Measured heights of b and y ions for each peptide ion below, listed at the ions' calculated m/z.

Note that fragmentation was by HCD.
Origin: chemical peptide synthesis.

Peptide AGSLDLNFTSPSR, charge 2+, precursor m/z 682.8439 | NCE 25
129.066 3 b2
175.119 4 y1
216.098 22 b3
262.151 3 y2
329.182 8 b4
359.204 54 y3
444.209 30 b5
446.236 59 y4
461.243 2 y8++
547.283 71 y5
557.293 16 b6
575.299 8 y10++
618.815 5 y11++
647.325 4 y12++
671.336 9 b7
694.352 68 y6
808.395 100 y7
818.404 10 b8
919.452 7 b9
921.479 51 y8
1006.484 4 b10
1036.506 78 y9
1149.590 7 y10
1236.622 2 y11

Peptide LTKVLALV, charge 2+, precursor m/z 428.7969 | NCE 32
118.086 97 y1
215.139 13 b2
231.170 31 y2
343.234 8 b3
442.302 18 b4
555.386 22 b5
626.424 100 b6
642.455 20 y6
739.508 23 b7